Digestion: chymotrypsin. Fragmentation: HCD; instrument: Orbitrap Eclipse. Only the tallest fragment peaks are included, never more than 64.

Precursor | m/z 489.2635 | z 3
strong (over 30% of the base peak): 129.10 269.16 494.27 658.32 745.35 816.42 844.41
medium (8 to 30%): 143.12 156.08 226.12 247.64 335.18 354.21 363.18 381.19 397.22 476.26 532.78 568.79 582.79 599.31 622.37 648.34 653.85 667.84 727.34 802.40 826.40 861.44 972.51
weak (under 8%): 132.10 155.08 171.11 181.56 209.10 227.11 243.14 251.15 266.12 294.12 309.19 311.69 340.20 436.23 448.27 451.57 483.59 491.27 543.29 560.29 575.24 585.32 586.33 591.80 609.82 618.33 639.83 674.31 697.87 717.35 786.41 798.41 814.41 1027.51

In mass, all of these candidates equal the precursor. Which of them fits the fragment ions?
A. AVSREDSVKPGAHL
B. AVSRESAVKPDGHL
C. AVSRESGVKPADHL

Option A: AVSREDSVKPGAHL. Matched b and y ions stand at 18 for A, 8 for B and 9 for C.

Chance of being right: 0.99
Interpreted peaks:
494.27 y5
816.42 a8
844.41 b8
745.35 b7
658.32 b6
269.16 y2
363.18 int(PGAH)
143.12 a2
648.34 y12²⁺
622.37 y6
972.51 b9
247.64 y5²⁺
354.21 int(KPGA)
727.34 b7-H2O
667.84 b13²⁺
397.22 y4
226.12 int(PGA)
826.40 b8-H2O
599.31 b12²⁺
697.87 y13²⁺
717.35 a7
171.11 b2
311.69 y6²⁺
340.20 y3
251.15 y2-H2O
132.10 y1
155.08 int(PG)
543.29 b5
209.10 int(AH)
266.12 int(GAH)